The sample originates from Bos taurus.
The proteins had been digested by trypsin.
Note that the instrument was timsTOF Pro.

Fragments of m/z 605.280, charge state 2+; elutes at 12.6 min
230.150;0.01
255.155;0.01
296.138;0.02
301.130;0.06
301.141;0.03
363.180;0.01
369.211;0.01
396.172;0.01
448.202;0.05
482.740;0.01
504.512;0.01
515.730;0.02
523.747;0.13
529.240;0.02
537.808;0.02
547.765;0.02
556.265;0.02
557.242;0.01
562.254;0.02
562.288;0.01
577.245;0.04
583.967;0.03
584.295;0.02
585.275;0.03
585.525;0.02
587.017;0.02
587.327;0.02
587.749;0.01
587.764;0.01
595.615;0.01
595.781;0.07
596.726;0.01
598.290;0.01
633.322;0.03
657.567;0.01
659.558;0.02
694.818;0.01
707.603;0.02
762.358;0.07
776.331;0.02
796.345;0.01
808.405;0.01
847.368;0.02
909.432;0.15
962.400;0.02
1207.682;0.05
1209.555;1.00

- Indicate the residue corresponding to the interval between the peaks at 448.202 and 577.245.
  The step is 129.043; glutamate (E) has residue mass 129.043 and matches it.

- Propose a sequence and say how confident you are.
  YHFEAQADTK
Match confidence: very high, 99%

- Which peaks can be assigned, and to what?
  562.288 = y(5), 633.322 = y(6), 762.358 = y(7), 909.432 = y(8), 523.747 = y(9)(2+), 301.130 = b(2), 448.202 = b(3), 577.245 = b(4), 776.331 = b(6), 847.368 = b(7), 962.400 = b(8), 230.150 = y(2)-18, 1209.555 = precursor